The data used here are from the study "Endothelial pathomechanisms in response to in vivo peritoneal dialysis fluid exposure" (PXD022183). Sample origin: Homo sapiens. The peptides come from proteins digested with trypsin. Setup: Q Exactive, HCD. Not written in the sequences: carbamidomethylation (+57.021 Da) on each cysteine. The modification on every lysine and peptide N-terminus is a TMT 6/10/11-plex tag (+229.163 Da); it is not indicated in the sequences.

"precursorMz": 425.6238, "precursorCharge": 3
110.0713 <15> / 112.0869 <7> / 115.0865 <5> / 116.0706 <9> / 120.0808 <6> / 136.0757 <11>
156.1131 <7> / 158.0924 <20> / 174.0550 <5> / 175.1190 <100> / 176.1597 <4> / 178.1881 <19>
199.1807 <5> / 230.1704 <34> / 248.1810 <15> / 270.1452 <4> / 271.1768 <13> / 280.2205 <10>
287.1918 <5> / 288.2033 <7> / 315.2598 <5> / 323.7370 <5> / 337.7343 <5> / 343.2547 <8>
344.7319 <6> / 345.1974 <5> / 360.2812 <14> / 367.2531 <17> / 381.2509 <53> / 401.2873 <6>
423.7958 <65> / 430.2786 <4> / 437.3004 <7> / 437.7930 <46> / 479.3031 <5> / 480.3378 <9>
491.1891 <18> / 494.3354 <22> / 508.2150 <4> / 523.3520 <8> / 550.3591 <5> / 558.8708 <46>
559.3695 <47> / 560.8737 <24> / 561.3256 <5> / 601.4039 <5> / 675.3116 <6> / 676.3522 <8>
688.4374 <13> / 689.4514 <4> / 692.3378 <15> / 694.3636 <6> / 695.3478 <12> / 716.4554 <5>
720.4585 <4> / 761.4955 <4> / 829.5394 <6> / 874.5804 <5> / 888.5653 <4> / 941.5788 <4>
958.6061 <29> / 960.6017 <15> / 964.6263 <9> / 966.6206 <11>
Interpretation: KSSIIIR
Conf.: 50%
Could also be: KSSLLLR, probability 50%
I/L variants: identical fragment masses.
Neutral mass: 1273.850 Da
Fragment matches for the leading candidate:
| m/z | ion |
|---|---|
| 112.0869 | immonium R-NH3 |
| 158.0924 | y1-NH3 |
| 175.1190 | y1 |
| 230.1704 | whole tag |
| 271.1768 | y2-NH3 |
| 288.2033 | y2 |
| 337.7343 | b2++ |
| 381.2509 | b3++ |
| 401.2873 | y3 |
| 437.7930 | b4++ |
| 494.3354 | b5++ |
| 601.4039 | y5 |
| 688.4374 | y6 |
| 761.4955 | b3 |
| 874.5804 | b4 |